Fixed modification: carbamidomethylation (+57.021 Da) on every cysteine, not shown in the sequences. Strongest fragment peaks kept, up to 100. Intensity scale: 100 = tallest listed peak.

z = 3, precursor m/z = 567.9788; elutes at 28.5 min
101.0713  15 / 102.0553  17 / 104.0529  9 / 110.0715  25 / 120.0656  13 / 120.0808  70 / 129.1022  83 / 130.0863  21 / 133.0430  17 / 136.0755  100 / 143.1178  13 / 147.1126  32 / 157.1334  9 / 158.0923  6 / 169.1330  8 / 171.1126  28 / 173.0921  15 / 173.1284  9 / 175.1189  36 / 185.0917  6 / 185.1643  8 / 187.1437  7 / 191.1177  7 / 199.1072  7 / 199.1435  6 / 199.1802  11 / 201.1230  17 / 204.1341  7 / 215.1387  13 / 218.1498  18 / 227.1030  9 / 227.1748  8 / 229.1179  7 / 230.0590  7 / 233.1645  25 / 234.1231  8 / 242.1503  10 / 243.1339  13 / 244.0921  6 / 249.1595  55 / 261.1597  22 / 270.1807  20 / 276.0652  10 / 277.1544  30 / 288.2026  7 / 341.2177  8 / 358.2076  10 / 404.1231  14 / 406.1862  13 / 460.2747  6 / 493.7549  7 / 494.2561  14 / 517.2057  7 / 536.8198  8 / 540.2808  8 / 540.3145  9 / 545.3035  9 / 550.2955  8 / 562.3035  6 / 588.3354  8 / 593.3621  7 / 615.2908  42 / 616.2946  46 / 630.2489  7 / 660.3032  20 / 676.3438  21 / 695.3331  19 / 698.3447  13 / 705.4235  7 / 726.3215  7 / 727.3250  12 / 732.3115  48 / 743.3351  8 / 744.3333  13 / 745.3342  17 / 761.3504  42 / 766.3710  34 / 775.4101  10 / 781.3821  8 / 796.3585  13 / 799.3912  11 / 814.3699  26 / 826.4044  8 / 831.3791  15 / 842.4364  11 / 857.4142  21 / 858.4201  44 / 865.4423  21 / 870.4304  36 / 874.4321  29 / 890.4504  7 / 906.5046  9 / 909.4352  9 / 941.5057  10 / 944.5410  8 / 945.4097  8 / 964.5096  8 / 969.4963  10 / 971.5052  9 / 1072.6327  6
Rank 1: CDQLIKN[Deamidated]KIQLEAK [fair, 80%]; else other [speculative, 20%]
Precursor neutral mass: 1700.915 Da
Fragment assignments: 101.07 = imm Q, 102.06 = imm E, 129.10 = y1-H2O+, 130.09 = y1-NH3+, 133.04 = a1+, 147.11 = y1+, 201.12 = y2-NH3+, 218.15 = y2+, 276.07 = b2+, 404.12 = b3+, 460.27 = y4+, 517.21 = b4+, 536.82 = y9++, 562.30 = prec-NH3+++, 588.34 = y5+, 593.36 = y10++, 705.42 = y12-NH3++, 944.54 = y8+, 1072.63 = y9+

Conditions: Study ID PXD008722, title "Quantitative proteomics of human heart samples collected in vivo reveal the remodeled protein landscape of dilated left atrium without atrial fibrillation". Sampled organism(s): Homo sapiens. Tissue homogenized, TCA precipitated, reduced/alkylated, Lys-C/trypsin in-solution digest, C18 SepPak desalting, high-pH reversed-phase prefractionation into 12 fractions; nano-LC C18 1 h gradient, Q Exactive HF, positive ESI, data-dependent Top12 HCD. Conditions of this sample: material: right atrium biopsy; clinical group: mitral valve regurgitation; fraction: 10. Proteins were proteolysed with trypsin. The fragments were produced by HCD.